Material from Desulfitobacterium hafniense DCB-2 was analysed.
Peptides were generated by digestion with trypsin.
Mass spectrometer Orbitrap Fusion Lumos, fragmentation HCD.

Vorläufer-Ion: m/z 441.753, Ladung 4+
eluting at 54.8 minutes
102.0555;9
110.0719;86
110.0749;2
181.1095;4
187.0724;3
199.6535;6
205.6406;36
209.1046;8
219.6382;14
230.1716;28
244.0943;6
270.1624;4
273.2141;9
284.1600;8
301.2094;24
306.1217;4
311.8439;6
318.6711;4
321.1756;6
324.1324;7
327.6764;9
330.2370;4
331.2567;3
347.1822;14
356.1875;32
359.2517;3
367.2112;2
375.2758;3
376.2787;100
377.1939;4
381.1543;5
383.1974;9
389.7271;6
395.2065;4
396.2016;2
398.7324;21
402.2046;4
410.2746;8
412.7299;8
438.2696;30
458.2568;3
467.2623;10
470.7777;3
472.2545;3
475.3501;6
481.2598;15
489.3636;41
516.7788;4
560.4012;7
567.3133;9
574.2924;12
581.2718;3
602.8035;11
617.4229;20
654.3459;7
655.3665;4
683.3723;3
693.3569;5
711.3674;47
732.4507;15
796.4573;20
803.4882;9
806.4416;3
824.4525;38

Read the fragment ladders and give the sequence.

In neutral form, the 4+ precursor at m/z 441.753 has a mass of 1762.983 Da.

y ladder as read from the C-terminus, with water plus a proton (19.018) as the base:
y1 376.2787: +357.2609 = K(+229.16)
y2 489.3636: +113.0849 = L/I
y3 560.4012: +71.0376 = A
y4 617.4229: +57.0217 = G
y5 732.4507: +115.0278 = D
y6 803.4882: +71.0375 = A
Beyond the last y ion, up to the whole peptide (MH+): 960.50 = an unread stretch

Stepping through the b ions from the N-terminus, beginning from a proton (1.007):
b1 301.2094: +300.2021 = A with the terminal +229.16
b2 438.2696: +137.0602 = H
b3 567.3133: +129.0437 = E
b4 654.3459: +87.0326 = S
b5 711.3674: +57.0215 = G
b6 824.4525: +113.0851 = L/I

The complement of y 803.4882 lies 137.06 from b 824.4525: H

Record: peptide (tmt)-AHESGIHADGALK(tmt), matched; mass 1762.973 Da, calculated. Telling L from I takes more than these masses.

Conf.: 99%
Peak assignments: y1 at 376.2787; y2 at 489.3636; y3 at 560.4012; y4 at 617.4229; y5 at 732.4507; y6 at 803.4882; y7++ at 470.7777; b1 at 301.2094; b2 at 438.2696; b2++ at 219.6382; b3 at 567.3133; b3++ at 284.1600; b4 at 654.3459; b4++ at 327.6764; b5 at 711.3674; b5++ at 356.1875; b6 at 824.4525; b6++ at 412.7299; b7++ at 481.2598; b7+++ at 321.1756; b8++ at 516.7788; b9++ at 574.2924; b9+++ at 383.1974; b10++ at 602.8035; b10+++ at 402.2046; y1-NH3 at 359.2517; b4-H2O++ at 318.6711; b5-H2O at 693.3569; b5-H2O++ at 347.1822; b6-H2O at 806.4416; b7-H2O++ at 472.2545; a1 at 273.2141; a2 at 410.2746; a5 at 683.3723; a6 at 796.4573; int HA-CO at 181.1095; int AD at 187.0724; int HA at 209.1046; int ADG at 244.0943; int HAD at 324.1324; int HADG at 381.1543; int SGIH at 395.2065; imm(E) at 102.0555; imm(H) at 110.0719; cleaved tag at 230.1716